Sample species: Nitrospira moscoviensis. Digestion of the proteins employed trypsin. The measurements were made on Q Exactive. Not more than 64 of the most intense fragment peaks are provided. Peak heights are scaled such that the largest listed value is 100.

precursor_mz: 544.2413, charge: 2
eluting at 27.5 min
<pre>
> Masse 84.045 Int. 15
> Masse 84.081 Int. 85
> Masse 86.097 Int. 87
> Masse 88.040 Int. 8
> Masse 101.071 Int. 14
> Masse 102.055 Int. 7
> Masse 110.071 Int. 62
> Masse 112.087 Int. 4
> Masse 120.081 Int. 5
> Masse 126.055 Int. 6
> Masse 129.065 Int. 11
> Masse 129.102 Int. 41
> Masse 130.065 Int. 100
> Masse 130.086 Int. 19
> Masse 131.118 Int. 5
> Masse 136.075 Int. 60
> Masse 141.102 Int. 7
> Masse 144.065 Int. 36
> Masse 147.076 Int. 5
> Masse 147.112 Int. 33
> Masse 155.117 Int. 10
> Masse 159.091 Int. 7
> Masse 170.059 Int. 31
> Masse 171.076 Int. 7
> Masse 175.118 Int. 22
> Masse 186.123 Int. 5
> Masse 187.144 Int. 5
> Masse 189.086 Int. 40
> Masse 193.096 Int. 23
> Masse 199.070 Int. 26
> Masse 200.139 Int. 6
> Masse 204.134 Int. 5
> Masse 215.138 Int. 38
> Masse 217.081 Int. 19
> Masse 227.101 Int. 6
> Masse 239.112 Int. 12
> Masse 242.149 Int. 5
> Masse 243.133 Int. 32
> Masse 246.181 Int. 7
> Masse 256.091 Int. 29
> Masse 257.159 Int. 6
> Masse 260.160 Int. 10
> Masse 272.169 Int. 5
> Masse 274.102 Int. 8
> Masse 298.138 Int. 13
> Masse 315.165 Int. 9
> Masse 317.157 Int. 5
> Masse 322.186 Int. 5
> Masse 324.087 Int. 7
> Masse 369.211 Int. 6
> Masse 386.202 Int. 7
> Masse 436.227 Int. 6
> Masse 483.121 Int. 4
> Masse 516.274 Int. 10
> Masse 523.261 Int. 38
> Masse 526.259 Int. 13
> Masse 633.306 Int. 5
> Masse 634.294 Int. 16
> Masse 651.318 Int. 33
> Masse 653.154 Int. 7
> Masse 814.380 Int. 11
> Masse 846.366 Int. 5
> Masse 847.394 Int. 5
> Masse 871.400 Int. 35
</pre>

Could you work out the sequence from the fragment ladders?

The precursor at m/z 544.2413, charge 2+, has a neutral mass of 1086.468 Da.

y series, C-terminal residue first, counted from water plus a proton (19.018):
y1 175.118: +156.100 = R
y2 322.186: +147.068 = F
y3 436.227: +114.041 = N
y4 523.261: +87.034 = S
y5 651.318: +128.057 = Q
y6 814.380: +163.062 = Y
y7 871.400: +57.020 = G
From the end of the y ladder to the whole peptide (MH+): 216.08 = tentatively C + L/I, or D + T, or E + S, order unknown

b series from the N-terminal end, starting value H+ (1.007):
b2 217.081: +216.074 = tentatively C + L/I, or D + T, or E + S, order unknown
b3 274.102: +57.021 = G

Result: <gap 216.074>GYQSNFR, incomplete where a mass is shown.

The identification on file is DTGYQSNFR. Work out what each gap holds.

The gap of 216.074 is DT, calculated 216.075.
Peptide mass: 1086.473 Da (calculated).

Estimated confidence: very strong, 99%
Peak annotations: imm(Q-17) at 84.045, a1 at 88.040, imm(Q) at 101.071, imm(R-17) at 112.087, imm(F) at 120.081, imm(Y) at 136.075, y1 at 175.118, a2 at 189.086, b2-18 at 199.070, b2 at 217.081, b3-18 at 256.091, b3 at 274.102, y5-18^2+ at 317.157, y2 at 322.186, y3 at 436.227, y4 at 523.261, y5-18 at 633.306, y5-17 at 634.294, y5 at 651.318, y6 at 814.380, y7 at 871.400